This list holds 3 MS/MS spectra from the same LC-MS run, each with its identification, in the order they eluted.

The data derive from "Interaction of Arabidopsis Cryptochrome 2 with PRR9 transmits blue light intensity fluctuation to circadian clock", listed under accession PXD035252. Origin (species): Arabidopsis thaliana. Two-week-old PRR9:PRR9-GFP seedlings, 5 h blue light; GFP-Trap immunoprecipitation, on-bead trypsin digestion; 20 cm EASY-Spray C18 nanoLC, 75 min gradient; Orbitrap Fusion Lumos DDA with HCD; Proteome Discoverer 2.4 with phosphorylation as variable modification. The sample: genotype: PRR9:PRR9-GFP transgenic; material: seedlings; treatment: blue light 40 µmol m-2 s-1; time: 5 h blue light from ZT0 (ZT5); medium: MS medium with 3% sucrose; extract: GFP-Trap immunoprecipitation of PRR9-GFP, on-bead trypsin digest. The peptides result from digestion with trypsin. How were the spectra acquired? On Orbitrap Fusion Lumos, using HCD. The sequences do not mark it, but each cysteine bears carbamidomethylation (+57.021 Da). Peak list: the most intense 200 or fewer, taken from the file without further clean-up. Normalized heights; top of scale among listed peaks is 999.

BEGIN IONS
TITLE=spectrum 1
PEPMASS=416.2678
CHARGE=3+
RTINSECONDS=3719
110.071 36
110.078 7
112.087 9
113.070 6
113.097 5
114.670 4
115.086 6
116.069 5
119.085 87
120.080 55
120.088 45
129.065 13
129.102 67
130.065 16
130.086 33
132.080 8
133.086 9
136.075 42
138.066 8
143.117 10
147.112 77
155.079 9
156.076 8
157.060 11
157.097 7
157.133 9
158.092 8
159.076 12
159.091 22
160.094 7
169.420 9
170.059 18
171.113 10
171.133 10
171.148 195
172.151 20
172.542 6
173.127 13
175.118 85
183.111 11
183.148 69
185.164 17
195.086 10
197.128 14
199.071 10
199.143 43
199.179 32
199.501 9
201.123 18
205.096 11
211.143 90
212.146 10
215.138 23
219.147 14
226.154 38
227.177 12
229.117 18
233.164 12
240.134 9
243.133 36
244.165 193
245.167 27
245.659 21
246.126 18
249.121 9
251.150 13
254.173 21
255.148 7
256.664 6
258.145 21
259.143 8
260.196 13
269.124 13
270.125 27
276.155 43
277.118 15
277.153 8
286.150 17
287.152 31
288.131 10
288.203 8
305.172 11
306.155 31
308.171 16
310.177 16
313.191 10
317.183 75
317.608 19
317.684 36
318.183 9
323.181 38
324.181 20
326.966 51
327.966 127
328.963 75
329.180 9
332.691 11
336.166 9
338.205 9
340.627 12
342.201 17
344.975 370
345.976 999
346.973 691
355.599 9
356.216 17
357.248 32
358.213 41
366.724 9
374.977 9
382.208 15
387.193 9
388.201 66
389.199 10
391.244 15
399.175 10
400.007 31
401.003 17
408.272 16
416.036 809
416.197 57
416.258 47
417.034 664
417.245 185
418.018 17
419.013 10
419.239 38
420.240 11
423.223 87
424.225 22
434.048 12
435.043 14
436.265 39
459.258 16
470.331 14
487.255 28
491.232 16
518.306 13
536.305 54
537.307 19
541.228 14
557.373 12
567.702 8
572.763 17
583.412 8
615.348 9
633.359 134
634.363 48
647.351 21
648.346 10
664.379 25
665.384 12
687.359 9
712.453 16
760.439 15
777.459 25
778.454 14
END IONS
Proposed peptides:
* KGHLVEIILPK (90%)
Chemical formula: C59H103N15O14
Monoisotopic mass: 1245.7809 Da
Precursor mass error: +0.5 ppm
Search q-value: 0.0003
Assigned peaks:
110.07 immonium H
129.10 y1-18
130.09 y1-17
147.11 y1
226.15 y2-18
244.17 y2
245.17 y2 M+1
305.17 b3-18
306.16 b3-17
323.18 b3
332.69 b6^2
357.25 y3
408.27 a4
419.24 b4-17
420.24 b4-17 M+1
436.27 b4
470.33 y4
518.31 b5-17
583.41 y5
647.35 b6-17
664.38 b6
665.38 b6 M+1
712.45 y6
760.44 b7-17
777.46 b7

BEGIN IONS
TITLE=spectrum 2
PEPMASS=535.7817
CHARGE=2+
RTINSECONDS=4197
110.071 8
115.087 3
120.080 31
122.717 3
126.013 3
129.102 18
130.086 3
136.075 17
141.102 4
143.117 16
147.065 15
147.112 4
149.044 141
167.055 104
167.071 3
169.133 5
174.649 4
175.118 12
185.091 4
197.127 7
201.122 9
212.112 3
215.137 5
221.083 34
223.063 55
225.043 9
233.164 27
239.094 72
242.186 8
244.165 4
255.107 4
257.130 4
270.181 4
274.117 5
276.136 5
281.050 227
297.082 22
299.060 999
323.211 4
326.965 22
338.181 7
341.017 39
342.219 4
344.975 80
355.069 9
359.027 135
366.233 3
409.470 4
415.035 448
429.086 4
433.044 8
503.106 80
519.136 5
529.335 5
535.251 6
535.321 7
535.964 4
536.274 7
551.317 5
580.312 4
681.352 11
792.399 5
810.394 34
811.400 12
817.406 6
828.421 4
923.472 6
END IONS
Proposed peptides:
* FLETLEYR (90%)
Chemical formula: C50H75N11O15
Monoisotopic mass: 1069.5444 Da
Precursor mass error: +4.1 ppm
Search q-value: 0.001
Assigned peaks:
120.08 immonium F
136.08 immonium Y
175.12 y1
233.16 a2
338.18 y2
580.31 y4
681.35 y5
792.40 y6-18
810.39 y6
811.40 y6 M+1
923.47 y7

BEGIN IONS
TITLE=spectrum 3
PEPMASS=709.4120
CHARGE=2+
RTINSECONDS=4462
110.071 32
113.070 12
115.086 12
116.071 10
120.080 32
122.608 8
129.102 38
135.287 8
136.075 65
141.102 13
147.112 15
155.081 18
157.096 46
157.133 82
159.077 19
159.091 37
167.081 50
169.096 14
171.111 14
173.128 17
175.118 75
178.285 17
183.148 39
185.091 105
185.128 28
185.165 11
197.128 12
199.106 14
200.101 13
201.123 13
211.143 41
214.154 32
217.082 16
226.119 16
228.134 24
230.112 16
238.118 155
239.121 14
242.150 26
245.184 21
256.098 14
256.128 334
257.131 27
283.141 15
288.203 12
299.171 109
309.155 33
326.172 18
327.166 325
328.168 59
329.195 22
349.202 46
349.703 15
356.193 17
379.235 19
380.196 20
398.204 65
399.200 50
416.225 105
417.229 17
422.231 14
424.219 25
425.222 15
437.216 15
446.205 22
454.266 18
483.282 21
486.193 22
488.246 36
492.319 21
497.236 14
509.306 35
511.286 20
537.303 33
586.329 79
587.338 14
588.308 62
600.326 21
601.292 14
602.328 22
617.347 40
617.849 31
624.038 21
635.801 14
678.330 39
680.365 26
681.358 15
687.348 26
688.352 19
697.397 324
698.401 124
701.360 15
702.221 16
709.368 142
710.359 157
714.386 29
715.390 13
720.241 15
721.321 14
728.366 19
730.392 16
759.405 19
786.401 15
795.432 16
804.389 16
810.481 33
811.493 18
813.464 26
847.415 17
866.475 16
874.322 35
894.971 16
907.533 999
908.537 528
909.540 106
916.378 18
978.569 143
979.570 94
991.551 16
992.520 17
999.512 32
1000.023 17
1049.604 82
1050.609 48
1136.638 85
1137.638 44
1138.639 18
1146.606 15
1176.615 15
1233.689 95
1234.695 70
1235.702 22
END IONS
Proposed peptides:
* AIPSAAPLPALPGSR (99%)
Chemical formula: C64H108N18O18
Monoisotopic mass: 1416.8089 Da
Precursor mass error: +0.4 ppm
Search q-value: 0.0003
Assigned peaks:
141.10 int. AP-28
155.08 int. PG
157.10 int. PS-28
157.13 a2
159.08 int. SA
167.08 int. PS-18
169.10 int. AP
175.12 y1
183.15 int. IP-28
185.09 int. PS
185.13 b2
211.14 int. IP
230.11 int. SAA
238.12 int. PSA-18
239.12 int. PSA-18 M+1
256.13 int. PSA
257.13 int. PSA M+1
327.17 int. PSAA
328.17 int. PSAA M+1
349.20 y7^2
349.70 y7^2 M+1
379.24 int. APLP
399.20 y4-17
416.23 y4
417.23 y4 M+1
424.22 int. PSAAP
425.22 int. PSAAP M+1
454.27 y9^2
492.32 int. PLPAL
511.29 b6
537.30 int. PSAAPL
617.35 y13^2
617.85 y13^2 M+1
680.37 y7-17
697.40 y7
698.40 y7 M+1
810.48 y8
907.53 y9
908.54 y9 M+1
909.54 y9 M+2
978.57 y10
979.57 y10 M+1
1049.60 y11
1050.61 y11 M+1
1136.64 y12
1137.64 y12 M+1
1138.64 y12 M+2
1233.69 y13
1234.70 y13 M+1
1235.70 y13 M+2